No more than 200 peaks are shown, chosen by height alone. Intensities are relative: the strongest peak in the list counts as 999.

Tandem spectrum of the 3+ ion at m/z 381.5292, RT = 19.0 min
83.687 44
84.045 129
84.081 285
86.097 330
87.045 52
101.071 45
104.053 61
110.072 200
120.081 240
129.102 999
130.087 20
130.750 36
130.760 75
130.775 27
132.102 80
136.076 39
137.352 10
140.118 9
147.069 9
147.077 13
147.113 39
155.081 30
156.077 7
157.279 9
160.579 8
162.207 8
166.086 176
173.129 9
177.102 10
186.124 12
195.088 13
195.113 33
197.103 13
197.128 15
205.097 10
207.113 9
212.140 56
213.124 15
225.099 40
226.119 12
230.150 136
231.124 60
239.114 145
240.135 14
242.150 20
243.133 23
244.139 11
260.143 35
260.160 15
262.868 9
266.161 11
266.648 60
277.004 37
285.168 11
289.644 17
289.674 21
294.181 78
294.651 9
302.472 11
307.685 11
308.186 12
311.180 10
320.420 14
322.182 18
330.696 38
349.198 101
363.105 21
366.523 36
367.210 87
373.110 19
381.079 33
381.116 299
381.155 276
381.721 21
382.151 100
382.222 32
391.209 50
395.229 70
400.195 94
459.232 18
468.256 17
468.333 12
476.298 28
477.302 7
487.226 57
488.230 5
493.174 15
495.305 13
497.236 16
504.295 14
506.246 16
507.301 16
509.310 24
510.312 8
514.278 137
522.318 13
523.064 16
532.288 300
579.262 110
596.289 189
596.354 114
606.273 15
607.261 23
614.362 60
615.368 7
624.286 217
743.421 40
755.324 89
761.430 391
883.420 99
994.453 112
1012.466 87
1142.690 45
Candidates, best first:
1. QRDSHMKQL (prob. 99%)
Modifications: none
Elemental formula: C46H79N17O15S
Mass error: -0.4 ppm
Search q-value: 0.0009
Protein's organism: Homo sapiens
Residues whose order the peaks leave open: Q1-R2
Peak labels: 84.05 imm Q-NH3, 84.08 imm K-NH3, 86.10 imm L/I, 101.07 a1+, 104.05 imm M, 110.07 imm H, 132.10 y1+, 242.15 y2-H2O+, 243.13 y2-NH3+, 260.16 y2+, 285.17 b2+, 400.20 b3+, 459.23 a4+, 487.23 b4+, 488.23 b4+ 13C, 497.24 b8-H2O++, 506.25 b8++, 596.29 a5+, 606.27 b5-H2O+, 607.26 b5-NH3+, 624.29 b5+, 755.32 b6+, 883.42 b7+, 994.45 b8-NH3+

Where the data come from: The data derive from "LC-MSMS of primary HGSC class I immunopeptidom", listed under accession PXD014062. The sample originates from Homo sapiens. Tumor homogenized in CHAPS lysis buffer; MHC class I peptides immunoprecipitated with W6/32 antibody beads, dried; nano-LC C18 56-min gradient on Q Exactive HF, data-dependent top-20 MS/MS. Sample details: material: ovarian tumor tissue; clinical group: high-grade serous ovarian carcinoma; extract: MHC class I immunoprecipitated peptides (W6/32). Data were acquired on peptides that had not been treated with a protease. Spectra from Q Exactive HF.